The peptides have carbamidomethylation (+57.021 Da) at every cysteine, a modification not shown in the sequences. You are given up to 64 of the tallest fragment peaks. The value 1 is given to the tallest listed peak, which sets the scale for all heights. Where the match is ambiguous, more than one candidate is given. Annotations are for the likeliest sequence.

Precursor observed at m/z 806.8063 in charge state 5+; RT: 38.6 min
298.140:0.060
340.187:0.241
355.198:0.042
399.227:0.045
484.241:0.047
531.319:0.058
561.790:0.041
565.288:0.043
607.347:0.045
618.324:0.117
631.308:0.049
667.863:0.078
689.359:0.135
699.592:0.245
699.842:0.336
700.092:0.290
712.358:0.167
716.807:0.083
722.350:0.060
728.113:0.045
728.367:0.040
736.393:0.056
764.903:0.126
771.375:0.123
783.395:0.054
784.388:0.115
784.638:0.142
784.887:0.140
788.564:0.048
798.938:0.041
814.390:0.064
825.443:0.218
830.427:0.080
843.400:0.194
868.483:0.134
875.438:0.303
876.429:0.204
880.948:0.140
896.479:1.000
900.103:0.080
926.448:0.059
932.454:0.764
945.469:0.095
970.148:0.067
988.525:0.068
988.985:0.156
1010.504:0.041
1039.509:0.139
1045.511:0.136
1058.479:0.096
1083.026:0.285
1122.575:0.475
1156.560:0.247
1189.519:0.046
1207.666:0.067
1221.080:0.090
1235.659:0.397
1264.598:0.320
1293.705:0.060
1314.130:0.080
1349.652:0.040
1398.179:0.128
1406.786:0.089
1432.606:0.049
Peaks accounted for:
531.319	y10²⁺
667.863	y13²⁺ +SAD
736.393	y14²⁺ +H
764.903	y15²⁺ +G
830.427	y16²⁺ +M
880.948	y17²⁺ +T
945.469	y18²⁺ +E
988.985	y19²⁺ +S
1039.509	y20²⁺ +T
1083.026	y21²⁺ +S
722.350	y21³⁺
1156.560	y22²⁺ +F
771.375	y22³⁺
1221.080	y23²⁺ +E
814.390	y23³⁺
1264.598	y24²⁺ +S
843.400	y24³⁺
1314.130	y25²⁺ +V
876.429	y25³⁺
1349.652	y26²⁺ +A
900.103	y26³⁺
1398.179	y27²⁺ +P
932.454	y27³⁺
970.148	y28³⁺ +L
1045.511	y30³⁺ +PE
565.288	b4
712.358	b5 +F
825.443	b6 +L
896.479	b7 +A
1122.575	b9 +PE
561.790	b9²⁺
1235.659	b10 +L
868.483	a7
1207.666	a10
298.140	APE internal
340.187	PEL internal
355.198	PAVS internal
484.241	PAVSE internal
607.347	PELPAV internal
631.308	PAVSEF internal
Peptide: FRFNFLAPELPAVSEFSTSETMGHSADRLAAAFAVSR
Conf.: 0.99
Modified residues: none | Calculated monoisotopic mass: 4028.9843 Da | Backbone bonds with an ion: 21 of 36 | Source protein: Trifunctional enzyme subunit beta, mitochondrial (HADHB, P55084) | Organism: Homo sapiens | Precursor neutral mass: 4028.995 Da

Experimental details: The sample derives from Homo sapiens. Conditions of this sample: strain: HEK293T; material: cells; treatment: MAGED2 R446C bait; genotype: MAGED2 R446C. The peptides result from digestion with trypsin. Tandem mass spectra were obtained by HCD.